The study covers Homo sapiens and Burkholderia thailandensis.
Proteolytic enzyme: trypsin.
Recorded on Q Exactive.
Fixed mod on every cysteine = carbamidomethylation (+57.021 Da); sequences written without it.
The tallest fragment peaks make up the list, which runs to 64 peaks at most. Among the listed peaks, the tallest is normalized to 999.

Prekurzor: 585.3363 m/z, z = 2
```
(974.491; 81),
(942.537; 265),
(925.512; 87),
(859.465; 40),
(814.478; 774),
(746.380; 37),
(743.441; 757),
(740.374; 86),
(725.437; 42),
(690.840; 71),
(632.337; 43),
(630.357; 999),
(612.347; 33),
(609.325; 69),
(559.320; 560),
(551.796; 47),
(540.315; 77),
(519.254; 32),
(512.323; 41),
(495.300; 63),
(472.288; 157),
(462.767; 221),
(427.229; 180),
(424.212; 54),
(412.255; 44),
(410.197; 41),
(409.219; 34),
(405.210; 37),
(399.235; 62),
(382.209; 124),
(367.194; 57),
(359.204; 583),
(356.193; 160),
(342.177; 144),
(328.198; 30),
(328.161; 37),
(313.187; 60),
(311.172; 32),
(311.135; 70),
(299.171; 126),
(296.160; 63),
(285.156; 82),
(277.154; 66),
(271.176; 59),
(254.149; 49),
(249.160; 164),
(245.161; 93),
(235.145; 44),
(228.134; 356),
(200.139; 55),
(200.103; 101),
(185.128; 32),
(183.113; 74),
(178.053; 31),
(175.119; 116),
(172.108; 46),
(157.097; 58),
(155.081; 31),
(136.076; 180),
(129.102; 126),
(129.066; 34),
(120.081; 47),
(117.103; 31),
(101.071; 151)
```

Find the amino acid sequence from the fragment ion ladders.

The neutral mass calculated from the precursor m/z 585.3363 and charge 2+ is 1168.658 Da.

Series: y; read from: C-terminus; start: water plus a proton (19.018):
y1 175.119: +156.101 = R
y3 359.204: +184.085 = a mass that would fit P + S
y4 472.288: +113.084 = L/I
y5 559.320: +87.032 = S
y6 630.357: +71.037 = A
y7 743.441: +113.084 = L/I
y8 814.478: +71.037 = A
y9 942.537: +128.059 = Q
Last y -> MH+ (whole peptide): 227.13 = a mass that would fit A + R, or L/I + N, or Q + V

b series, read from the N-terminus, starting from a proton (1.007):
b 129.066: +128.059 = a mass that would fit Q, or A + G
b 228.134: +99.068 = V
b 356.193: +128.059 = Q
b 427.229: +71.036 = A
b 540.315: +113.086 = L/I

Sequence with mass gaps: <128.059>VQALASL<184.085>R. Leu and Ile weigh the same, so both are written L.

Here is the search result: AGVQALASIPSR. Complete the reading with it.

128.059 Da is AG, whose residues add up to 128.059.
184.085 Da is PS, whose residues add up to 184.085.
Its calculated mass is 1168.656 Da, and the precursor gives 1168.658.

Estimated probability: 0.99
Peak identities:
m/z 101.071: a2+
m/z 129.066: b2+
m/z 129.102: internal GV-CO
m/z 157.097: internal GV
m/z 172.108: internal QA-CO
m/z 175.119: y1+
m/z 185.128: internal AL
m/z 200.103: internal QA
m/z 200.139: a3+
m/z 228.134: b3+
m/z 285.156: internal GVQ
m/z 299.171: internal VQA
m/z 313.187: internal QAL
m/z 328.198: a4+
m/z 342.177: y3-NH3+
m/z 356.193: b4+
m/z 359.204: y3+
m/z 399.235: a5+
m/z 409.219: b5-H2O+
m/z 412.255: internal VQAL
m/z 427.229: b5+
m/z 462.767: y9-H2O++
m/z 472.288: y4+
m/z 512.323: a6+
m/z 540.315: b6+
m/z 559.320: y5+
m/z 612.347: y6-H2O+
m/z 630.357: y6+
m/z 725.437: y7-H2O+
m/z 743.441: y7+
m/z 814.478: y8+
m/z 925.512: y9-NH3+
m/z 942.537: y9+